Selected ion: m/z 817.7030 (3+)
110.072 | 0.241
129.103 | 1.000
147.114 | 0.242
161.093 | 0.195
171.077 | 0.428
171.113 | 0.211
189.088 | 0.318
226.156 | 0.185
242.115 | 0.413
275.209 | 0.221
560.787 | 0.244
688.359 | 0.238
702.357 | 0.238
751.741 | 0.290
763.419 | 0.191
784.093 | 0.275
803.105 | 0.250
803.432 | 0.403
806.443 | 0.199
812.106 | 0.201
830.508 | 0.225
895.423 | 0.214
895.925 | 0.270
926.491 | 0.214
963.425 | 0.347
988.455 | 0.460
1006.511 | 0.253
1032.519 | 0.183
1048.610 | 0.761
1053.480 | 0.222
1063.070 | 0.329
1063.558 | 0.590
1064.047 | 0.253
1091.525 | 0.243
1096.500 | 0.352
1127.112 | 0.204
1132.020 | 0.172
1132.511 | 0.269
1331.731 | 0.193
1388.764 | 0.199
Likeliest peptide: STASEGEGYFSMIKGMDDVNQGK
Confidence: high
Lower-ranked matches: none
Explained intensity: 39% | Bonds covered: 7 of 22 | Neutral mass: 2450.087 Da | Order taken from the database: S1-T2, S4-E5, G6-E7, G8-I13, G15-G22
Fragment ions: 129.10 y1-H2O, 147.11 y1, 161.09 a2, 171.08 b2-H2O, 189.09 b2, 242.12 b3-H2O, 895.42 y16++, 895.93 y16++ M+1, 963.43 y9, 988.46 y18++, 1091.53 y10, 1096.50 y20++, 1132.02 y21++

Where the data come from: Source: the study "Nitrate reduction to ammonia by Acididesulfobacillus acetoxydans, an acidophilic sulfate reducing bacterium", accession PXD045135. Origin (species): Acididesulfobacillus acetoxydans. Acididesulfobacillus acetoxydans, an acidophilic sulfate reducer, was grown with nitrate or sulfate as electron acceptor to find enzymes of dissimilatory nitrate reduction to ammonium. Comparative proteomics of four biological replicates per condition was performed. Sample details: strain: DSM 29876; material: cells; medium: anoxic basal medium with glycerol and yeast extract; time: mid-exponential phase; treatment: nitrate as electron acceptor (20 mM nitrate). Protease for the digest: trypsin. Fragmentation by HCD; spectra measured on Orbitrap Exploris 480.